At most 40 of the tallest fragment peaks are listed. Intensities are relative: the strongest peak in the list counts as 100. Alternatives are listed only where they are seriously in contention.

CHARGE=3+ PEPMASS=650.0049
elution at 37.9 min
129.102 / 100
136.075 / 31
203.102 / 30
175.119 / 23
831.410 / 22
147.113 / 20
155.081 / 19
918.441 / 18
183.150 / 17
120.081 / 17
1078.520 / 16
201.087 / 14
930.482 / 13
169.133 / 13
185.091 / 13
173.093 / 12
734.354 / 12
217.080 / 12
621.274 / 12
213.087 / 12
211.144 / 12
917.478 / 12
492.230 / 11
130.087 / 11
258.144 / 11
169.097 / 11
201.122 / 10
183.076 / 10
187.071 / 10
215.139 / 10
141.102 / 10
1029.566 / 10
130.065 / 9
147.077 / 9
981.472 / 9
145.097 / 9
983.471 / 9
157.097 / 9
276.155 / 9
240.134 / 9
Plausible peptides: {"VPKHEAPSAISPIESEEK": "99%"}
Modifications: none
Monoisotopic mass: 1946.9949 Da
Error: -1.1 ppm
Intensity explained: 45%
Residues whose order the peaks leave open: V1-A9
Annotation: y1 (147.113), y2 (276.155), y3++ (203.102), y4 (492.230), y5 (621.274), y6 (734.354), y7 (831.410), y8 (918.441), b9 (917.478), y1-H2O (129.102), y1-NH3 (130.087), y2-H2O (258.144), a2 (169.133)

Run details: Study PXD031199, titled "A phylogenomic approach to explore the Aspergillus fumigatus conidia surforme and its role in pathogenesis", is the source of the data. The sample: material: conidial surface peptides (trypsin shaving); medium: potato dextrose agar. The proteins underwent trypsin digestion. Note that the instrument was Q Exactive HF.